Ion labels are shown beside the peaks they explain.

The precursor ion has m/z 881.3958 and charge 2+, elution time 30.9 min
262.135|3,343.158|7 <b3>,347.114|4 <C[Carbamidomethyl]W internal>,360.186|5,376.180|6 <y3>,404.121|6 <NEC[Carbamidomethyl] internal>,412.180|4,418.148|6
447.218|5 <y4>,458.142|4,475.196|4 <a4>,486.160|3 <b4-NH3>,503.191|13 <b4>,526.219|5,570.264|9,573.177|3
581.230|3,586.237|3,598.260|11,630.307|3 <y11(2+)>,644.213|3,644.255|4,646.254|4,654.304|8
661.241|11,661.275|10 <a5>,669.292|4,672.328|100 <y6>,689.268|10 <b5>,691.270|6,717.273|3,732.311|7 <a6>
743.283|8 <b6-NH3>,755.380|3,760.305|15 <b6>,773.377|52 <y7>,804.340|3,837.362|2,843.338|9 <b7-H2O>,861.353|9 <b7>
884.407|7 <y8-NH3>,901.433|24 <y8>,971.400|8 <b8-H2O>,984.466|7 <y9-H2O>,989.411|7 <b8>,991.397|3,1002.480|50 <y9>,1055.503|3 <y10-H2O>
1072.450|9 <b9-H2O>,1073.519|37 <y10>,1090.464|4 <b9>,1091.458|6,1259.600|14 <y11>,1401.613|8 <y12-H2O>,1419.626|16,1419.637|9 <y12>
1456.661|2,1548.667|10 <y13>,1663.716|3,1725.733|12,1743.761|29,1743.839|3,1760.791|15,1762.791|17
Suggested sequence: VNEC[Carbamidomethyl]WATQTPQANDK
Match confidence: confident, 99%
Modifications: carbamidomethylation on C4
Formula: C73H112N22O27S
Calculated monoisotopic mass: 1760.7788 Da
Error: -1.0 ppm
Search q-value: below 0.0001
Residues whose order the peaks leave open: V1-N2, P10-Q11, N13-K15

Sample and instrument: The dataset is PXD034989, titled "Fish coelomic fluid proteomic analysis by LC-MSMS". Proteins were digested with trypsin. For these measurements the instrument was timsTOF Pro.